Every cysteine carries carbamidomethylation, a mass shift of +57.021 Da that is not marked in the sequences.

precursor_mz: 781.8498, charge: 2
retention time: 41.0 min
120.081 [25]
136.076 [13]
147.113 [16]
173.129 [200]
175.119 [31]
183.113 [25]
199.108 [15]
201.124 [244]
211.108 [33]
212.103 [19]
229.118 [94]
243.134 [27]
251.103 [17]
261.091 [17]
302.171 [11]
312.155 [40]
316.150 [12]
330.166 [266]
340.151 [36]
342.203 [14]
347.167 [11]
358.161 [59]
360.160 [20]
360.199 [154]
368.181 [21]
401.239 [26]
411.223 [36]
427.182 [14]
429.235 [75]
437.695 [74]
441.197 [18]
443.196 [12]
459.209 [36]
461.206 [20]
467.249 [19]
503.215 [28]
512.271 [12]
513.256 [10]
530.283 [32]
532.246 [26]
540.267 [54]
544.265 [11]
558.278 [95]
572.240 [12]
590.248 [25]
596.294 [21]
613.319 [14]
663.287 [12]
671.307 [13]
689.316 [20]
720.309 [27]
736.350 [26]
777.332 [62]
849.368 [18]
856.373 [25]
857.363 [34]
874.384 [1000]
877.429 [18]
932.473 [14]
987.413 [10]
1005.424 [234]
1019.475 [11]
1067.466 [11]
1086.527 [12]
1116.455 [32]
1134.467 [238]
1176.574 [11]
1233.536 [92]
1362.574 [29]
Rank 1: SLEVEMPGGMGDGQR
Estimated confidence: 99%
PTMs: none
Calculated mass: 1561.6865 Da
Mass error: -0.9 ppm
Bonds covered: 11 of 14
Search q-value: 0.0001
Order not fixed by the main ion series: S1-L2, G11-D12, G13-Q14
Assigned peaks: 173.129: a2, 175.119: y1, 183.113: b2-H2O, 201.124: b2, 211.108: internal EV-H2O, 212.103: internal PGG, 229.118: internal EV, 243.134: internal LE, 261.091: internal EM, 302.171: a3, 312.155: b3-H2O, 330.166: b3, 340.151: internal EVE-H2O, 342.203: internal LEV, 358.161: internal EVE, 360.160: internal VEM, 360.199: y3, 401.239: a4, 411.223: b4-H2O, 429.235: b4, 437.695: y9^2, 503.215: y10^2, 530.283: a5, 532.246: y5, 540.267: b5-H2O, 558.278: b5, 663.287: y6, 671.307: b6-H2O, 689.316: b6, 720.309: y7, 777.332: y8, 856.373: y9-H2O, 857.363: y9-NH3, 874.384: y9, 987.413: y10-H2O, 1005.424: y10, 1116.455: y11-H2O, 1134.467: y11, 1233.536: y12, 1362.574: y13

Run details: Organism of origin: Synechocystis sp. PCC 6803 substr. GT-I. Sample details: strain: PCC 6803 substrain GT-I; material: cells; medium: BG-11; setting: turbidostat photobioreactor, artificial day-night light regime, 7% CO2. The proteins underwent trypsin digestion. These are HCD spectra acquired on Q Exactive HF.